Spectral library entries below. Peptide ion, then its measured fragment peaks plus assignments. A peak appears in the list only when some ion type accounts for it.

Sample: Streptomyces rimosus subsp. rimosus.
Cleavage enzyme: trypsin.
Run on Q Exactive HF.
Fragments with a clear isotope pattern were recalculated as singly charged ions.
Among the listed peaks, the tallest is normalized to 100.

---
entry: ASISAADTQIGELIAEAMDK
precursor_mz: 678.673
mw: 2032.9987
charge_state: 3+
peakList:
  - productMz: 147.113
    y: 10
    annotation: "y1"
  - productMz: 159.077
    y: 18
    annotation: "b2"
  - productMz: 187.072
    y: 16
    annotation: "internal-AD"
  - productMz: 201.088
    y: 15
    annotation: "internal-AE"
  - productMz: 201.124
    y: 10
    annotation: "internal-SI"
  - productMz: 230.114
    y: 15
    annotation: "internal-TQ"
  - productMz: 254.151
    y: 23
    annotation: "b3-18"
  - productMz: 262.140
    y: 28
    annotation: "y2"
  - productMz: 272.124
    y: 16
    annotation: "internal-AEA"
  - productMz: 272.162
    y: 9
    annotation: "b3"
  - productMz: 300.156
    y: 20
    annotation: "internal-IGE"
  - productMz: 314.172
    y: 9
    annotation: "internal-IAE"
  - productMz: 341.182
    y: 9
    annotation: "b4-18"
  - productMz: 345.142
    y: 15
    annotation: "internal-DTQ"
  - productMz: 393.181
    y: 18
    annotation: "y3"
  - productMz: 412.221
    y: 11
    annotation: "b5-18"
  - productMz: 464.219
    y: 41
    annotation: "y4"
  - productMz: 483.259
    y: 9
    annotation: "b6-18"
  - productMz: 593.261
    y: 33
    annotation: "y5"
  - productMz: 616.295
    y: 11
    annotation: "b7"
  - productMz: 664.298
    y: 100
    annotation: "y6"
  - productMz: 777.383
    y: 67
    annotation: "y7"
  - productMz: 827.392
    y: 13
    annotation: "b9-18"
  - productMz: 845.402
    y: 13
    annotation: "b9"
  - productMz: 890.466
    y: 32
    annotation: "y8"
  - productMz: 1019.516
    y: 21
    annotation: "y9"
  - productMz: 1076.531
    y: 83
    annotation: "y10"
  - productMz: 1189.616
    y: 25
    annotation: "y11"
Posterior probability: 0.99

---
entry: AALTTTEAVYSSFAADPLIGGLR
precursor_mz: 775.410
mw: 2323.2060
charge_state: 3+
peakList:
  - productMz: 175.120
    y: 5
    annotation: "y1"
  - productMz: 183.150
    y: 5
    annotation: "internal-PL-28"
  - productMz: 211.145
    y: 5
    annotation: "internal-PL"
  - productMz: 215.139
    y: 3
    annotation: "internal-LT"
  - productMz: 256.167
    y: 3
    annotation: "b3"
  - productMz: 339.204
    y: 2
    annotation: "b4-18"
  - productMz: 357.215
    y: 3
    annotation: "b4"
  - productMz: 402.247
    y: 12
    annotation: "y4"
  - productMz: 440.253
    y: 2
    annotation: "b5-18"
  - productMz: 515.330
    y: 12
    annotation: "y5"
  - productMz: 628.415
    y: 4
    annotation: "y6"
  - productMz: 670.342
    y: 3
    annotation: "b7-18"
  - productMz: 688.350
    y: 3
    annotation: "b7"
  - productMz: 708.445
    y: 2
    annotation: "y7-17"
  - productMz: 725.469
    y: 100
    annotation: "y7"
  - productMz: 741.381
    y: 3
    annotation: "b8-18"
  - productMz: 759.390
    y: 7
    annotation: "b8"
  - productMz: 840.493
    y: 23
    annotation: "y8"
  - productMz: 858.459
    y: 9
    annotation: "b9"
  - productMz: 911.536
    y: 28
    annotation: "y9"
  - productMz: 982.571
    y: 21
    annotation: "y10"
  - productMz: 1021.526
    y: 5
    annotation: "b10"
  - productMz: 1090.548
    y: 3
    annotation: "b11-18"
  - productMz: 1129.642
    y: 7
    annotation: "y11"
  - productMz: 1216.672
    y: 4
    annotation: "y12"
  - productMz: 1303.707
    y: 5
    annotation: "y13"
  - productMz: 1466.768
    y: 4
    annotation: "y14"
Posterior probability: 0.99